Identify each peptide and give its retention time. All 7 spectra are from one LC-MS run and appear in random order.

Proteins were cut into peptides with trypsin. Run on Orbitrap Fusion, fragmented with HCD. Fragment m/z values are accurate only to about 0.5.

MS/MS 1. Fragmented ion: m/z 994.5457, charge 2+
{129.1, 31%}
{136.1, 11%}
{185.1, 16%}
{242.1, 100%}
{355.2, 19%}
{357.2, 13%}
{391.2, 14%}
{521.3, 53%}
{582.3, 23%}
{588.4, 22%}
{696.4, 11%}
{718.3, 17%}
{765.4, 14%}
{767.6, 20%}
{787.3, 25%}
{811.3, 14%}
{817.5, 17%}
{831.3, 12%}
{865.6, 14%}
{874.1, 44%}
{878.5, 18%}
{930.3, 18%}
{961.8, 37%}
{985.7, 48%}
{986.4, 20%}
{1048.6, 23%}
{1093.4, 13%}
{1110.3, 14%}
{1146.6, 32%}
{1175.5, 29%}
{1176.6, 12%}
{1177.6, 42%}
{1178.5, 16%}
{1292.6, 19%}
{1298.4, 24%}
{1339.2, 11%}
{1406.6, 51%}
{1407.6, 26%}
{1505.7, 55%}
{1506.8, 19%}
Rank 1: LQIKVNDEGIIEDARFK
Reliability: 99%
Fragment annotation: 129.1 (y1-H2O), 242.1 (b2), 355.2 (b3), 521.3 (y4), 582.3 (b5), 696.4 (b6), 765.4 (y6), 811.3 (b7), 817.5 (y14^2+), 874.1 (y15^2+), 878.5 (y7), 985.7 (precursor-H2O^2+), 1048.6 (y9), 1093.4 (b10-NH3), 1177.6 (y10), 1178.5 (y10 iso1), 1292.6 (y11), 1406.6 (y12), 1407.6 (y12 iso1), 1505.7 (y13), 1506.8 (y13 iso1)
Recorded at 49.6 min

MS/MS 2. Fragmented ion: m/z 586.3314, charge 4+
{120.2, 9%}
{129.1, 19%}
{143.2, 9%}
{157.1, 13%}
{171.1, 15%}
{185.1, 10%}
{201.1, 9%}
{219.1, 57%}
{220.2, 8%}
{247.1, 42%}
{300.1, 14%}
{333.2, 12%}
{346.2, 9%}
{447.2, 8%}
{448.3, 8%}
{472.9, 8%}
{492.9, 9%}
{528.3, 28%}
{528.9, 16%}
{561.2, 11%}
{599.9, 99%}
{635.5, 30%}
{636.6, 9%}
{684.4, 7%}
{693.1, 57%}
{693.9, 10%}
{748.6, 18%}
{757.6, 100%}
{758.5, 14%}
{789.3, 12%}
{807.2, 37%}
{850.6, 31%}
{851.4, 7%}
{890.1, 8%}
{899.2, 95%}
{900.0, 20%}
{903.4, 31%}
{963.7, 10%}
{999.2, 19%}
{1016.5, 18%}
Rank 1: VFVAEPSVEDTIAILRGLKER
Reliability: 99%
Fragment annotation: 120.2 (Imm-F), 157.1 (y1-H2O), 219.1 (a2), 247.1 (b2), 346.2 (b3), 492.9 (y8^2+), 599.9 (y16^3+), 635.5 (y11^2+), 693.1 (y12^2+), 748.6 (y20^3+ or y13-H2O^2+), 757.6 (y13^2+), 807.2 (y14^2+), 850.6 (y15^2+), 890.1 (y16-H2O^2+), 899.2 (y16^2+), 963.7 (y17^2+), 999.2 (y18^2+)
Recorded at 82.1 min

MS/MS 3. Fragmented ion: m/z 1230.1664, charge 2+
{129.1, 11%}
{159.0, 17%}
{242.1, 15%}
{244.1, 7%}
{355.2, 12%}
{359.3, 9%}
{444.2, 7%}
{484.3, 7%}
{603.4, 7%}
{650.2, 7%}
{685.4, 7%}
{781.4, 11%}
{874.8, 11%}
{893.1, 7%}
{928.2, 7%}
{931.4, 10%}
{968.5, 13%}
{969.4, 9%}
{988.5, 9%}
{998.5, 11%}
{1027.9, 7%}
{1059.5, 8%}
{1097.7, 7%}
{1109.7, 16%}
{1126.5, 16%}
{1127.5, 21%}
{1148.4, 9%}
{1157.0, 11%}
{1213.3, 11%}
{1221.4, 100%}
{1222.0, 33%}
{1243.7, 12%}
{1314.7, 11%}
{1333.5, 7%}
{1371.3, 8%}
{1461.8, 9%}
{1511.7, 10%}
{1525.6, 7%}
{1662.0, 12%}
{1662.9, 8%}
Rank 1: QLLESNIAEFAALQATREDIVK
Reliability: 99%
Fragment annotation: 129.1 (y1-H2O), 242.1 (b2), 355.2 (b3), 359.3 (y3), 484.3 (b4), 603.4 (y5), 685.4 (b6), 781.4 (b7-NH3), 931.4 (y8), 988.5 (y18^2+), 998.5 (b9), 1059.5 (y9), 1109.7 (y20^2+), 1127.5 (b10-H2O), 1157.0 (b21^2+ or y21-H2O^2+), 1221.4 (precursor-H2O^2+), 1222.0 (precursor-NH3^2+), 1243.7 (y11), 1314.7 (y12), 1461.8 (y13), 1511.7 (b14-NH3), 1662.0 (y15), 1662.9 (y15 iso1)
Recorded at 81.9 min

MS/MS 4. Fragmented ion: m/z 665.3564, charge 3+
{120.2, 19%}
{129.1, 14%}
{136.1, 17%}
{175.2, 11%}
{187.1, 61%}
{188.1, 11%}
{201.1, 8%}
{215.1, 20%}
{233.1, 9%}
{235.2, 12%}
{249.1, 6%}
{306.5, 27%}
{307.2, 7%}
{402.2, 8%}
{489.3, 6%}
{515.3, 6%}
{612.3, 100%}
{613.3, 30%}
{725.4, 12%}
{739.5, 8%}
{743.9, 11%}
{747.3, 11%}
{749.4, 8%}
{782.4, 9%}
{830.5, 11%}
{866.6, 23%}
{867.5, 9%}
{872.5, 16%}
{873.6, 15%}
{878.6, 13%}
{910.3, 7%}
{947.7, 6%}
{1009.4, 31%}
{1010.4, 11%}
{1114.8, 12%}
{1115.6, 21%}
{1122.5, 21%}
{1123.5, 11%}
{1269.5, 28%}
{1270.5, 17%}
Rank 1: VYMTRNEDIFIPLQVR
Reliability: 99%
Fragment annotation: 120.2 (Imm-F), 136.1 (Imm-Y), 175.2 (y1), 307.2 (y5^2+), 402.2 (y3), 515.3 (y4), 612.3 (y5), 613.3 (y5 iso1), 725.4 (y6), 747.3 (b6-H2O), 866.6 (y14^2+), 872.5 (y7), 910.3 (b15^2+), 947.7 (y15^2+), 1009.4 (b8), 1010.4 (b8 iso1), 1122.5 (b9), 1123.5 (b9 iso1), 1269.5 (b10), 1270.5 (b10 iso1)
Recorded at 66.5 min

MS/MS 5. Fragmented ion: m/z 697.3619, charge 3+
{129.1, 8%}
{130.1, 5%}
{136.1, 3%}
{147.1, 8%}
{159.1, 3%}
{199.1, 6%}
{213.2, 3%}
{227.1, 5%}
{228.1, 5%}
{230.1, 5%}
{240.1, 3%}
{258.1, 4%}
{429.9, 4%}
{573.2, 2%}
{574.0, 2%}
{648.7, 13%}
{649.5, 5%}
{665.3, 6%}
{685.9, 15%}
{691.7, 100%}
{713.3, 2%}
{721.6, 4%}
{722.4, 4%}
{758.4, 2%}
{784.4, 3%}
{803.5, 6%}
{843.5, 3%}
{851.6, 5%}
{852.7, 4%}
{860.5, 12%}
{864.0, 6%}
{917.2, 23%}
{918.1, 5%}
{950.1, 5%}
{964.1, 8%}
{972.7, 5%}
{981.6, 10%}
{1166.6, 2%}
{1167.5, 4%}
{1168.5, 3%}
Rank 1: QELNYLWREERPEVTK
Reliability: 99%
Fragment annotation: 129.1 (y1-H2O), 136.1 (Imm-Y), 147.1 (y1), 159.1 (Imm-W), 240.1 (b2-H2O), 258.1 (b2), 429.9 (y7^2+), 573.2 (y5), 648.7 (b15^3+ or y15-H2O^3+), 665.3 (y10^2+), 691.7 (precursor-H2O^3+), 803.5 (y12^2+), 860.5 (y13^2+), 917.2 (y14^2+), 981.6 (y15^2+)
Recorded at 35.6 min

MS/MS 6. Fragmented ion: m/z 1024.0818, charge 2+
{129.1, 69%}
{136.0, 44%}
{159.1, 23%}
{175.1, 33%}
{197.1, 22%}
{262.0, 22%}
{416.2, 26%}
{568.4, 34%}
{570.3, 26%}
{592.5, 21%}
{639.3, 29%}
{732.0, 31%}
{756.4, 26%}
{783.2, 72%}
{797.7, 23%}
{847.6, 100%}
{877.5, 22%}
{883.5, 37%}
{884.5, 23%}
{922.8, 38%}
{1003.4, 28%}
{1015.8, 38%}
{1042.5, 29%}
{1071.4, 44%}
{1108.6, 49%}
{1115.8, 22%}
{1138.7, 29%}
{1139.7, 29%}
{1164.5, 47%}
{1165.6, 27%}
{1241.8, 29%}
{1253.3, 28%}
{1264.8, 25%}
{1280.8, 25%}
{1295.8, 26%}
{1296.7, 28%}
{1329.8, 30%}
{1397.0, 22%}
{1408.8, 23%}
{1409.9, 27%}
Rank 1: (-17.03)-QLEERLGLIEVQAPILSR
Reliability: 99%
Fragment annotation: 175.1 (y1), 197.1 (a2), 262.0 (y2), 639.3 (b5), 732.0 (b13^2+), 783.2 (y14^2+), 847.6 (y15^2+), 883.5 (y8), 884.5 (y8 iso1), 1108.6 (y10-NH3), 1164.5 (b10), 1165.6 (b10 iso1), 1295.8 (y12), 1408.8 (y13)
Recorded at 97.9 min

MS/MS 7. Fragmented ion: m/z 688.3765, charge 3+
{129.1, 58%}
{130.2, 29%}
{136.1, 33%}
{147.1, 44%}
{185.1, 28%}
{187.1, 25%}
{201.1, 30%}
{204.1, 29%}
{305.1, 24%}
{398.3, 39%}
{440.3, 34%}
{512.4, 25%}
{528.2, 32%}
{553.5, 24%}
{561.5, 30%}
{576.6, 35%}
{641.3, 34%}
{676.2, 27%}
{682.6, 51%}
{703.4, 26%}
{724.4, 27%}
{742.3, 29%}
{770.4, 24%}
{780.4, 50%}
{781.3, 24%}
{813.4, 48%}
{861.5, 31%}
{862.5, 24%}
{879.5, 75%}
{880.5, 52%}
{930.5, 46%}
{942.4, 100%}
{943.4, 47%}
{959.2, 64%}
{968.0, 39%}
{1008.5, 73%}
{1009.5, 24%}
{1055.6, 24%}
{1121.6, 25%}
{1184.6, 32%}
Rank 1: RIEEITAEIEVGRVYTGK
Reliability: 99%
Fragment annotation: 129.1 (a1 or y1-H2O), 136.1 (Imm-Y), 147.1 (y1), 187.1 (y2-NH3), 204.1 (y2), 305.1 (y3), 440.3 (y8^2+), 528.2 (b4 or b9^2+), 561.5 (y10^2+), 641.3 (b5), 682.6 (precursor-H2O^3+), 703.4 (y13-NH3^2+ or y13-H2O^2+), 724.4 (b6-H2O), 742.3 (b6), 780.4 (y7), 781.3 (y7 iso1), 813.4 (b7), 861.5 (y8-H2O), 879.5 (y8), 880.5 (y8 iso1), 930.5 (b16^2+), 942.4 (b8), 943.4 (b8 iso1), 959.2 (b17^2+), 1008.5 (y9), 1009.5 (y9 iso1), 1055.6 (b9), 1121.6 (y10), 1184.6 (b10)
Recorded at 46.3 min